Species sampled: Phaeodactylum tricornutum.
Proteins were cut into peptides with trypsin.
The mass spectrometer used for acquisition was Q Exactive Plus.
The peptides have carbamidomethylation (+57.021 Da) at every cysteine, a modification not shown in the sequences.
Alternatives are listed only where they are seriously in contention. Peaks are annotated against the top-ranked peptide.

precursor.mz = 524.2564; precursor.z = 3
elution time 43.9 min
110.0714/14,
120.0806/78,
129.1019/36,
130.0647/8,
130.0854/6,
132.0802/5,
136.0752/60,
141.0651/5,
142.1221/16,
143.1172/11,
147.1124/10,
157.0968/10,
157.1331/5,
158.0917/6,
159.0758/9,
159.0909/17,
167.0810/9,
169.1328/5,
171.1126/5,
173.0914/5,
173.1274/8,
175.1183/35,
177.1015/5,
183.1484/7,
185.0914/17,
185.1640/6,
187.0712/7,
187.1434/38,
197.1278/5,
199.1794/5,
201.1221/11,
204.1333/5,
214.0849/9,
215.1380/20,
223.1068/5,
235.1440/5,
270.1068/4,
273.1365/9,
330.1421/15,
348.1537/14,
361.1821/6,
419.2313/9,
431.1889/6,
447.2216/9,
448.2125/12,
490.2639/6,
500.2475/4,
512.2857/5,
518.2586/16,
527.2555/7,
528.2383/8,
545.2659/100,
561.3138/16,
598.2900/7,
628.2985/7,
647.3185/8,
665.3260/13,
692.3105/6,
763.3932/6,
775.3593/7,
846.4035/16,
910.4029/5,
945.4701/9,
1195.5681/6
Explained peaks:
545.27,y5
120.08,immonium F
136.08,immonium Y
187.14,a2
175.12,y1
215.14,b2
185.09,internal PS
846.40,y8-CH4SO
518.26,internal PSYVA
330.14,internal PSY-H2O
348.15,internal PSY
665.33,internal PSYVAF
448.21,y4
143.12,internal VA-CO
157.10,internal PS-CO
167.08,internal PS-H2O
159.08,internal GE-CO
945.47,y9-CH4SO
447.22,internal PSYV
273.14,y5(2+)
528.24,y5-NH3
187.07,internal GE
628.30,y6-CH4SO
527.26,y5-H2O
431.19,y4-NH3
1195.57,y11-CH4SO
158.09,y1-NH3
361.18,y3
910.40,y8
197.13,b2-H2O
171.11,internal VA
Candidate: ITPSYVAFM[Oxidation]PSGER (prob. 0.99)
Theoretical neutral mass: 1569.7497 Da
Precursor error: -1.5 ppm
Intensity explained: 67%
Bond coverage: 6 of 13
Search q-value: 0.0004
Species: Phaeodactylum tricornutum
Observed mass: 1569.747 Da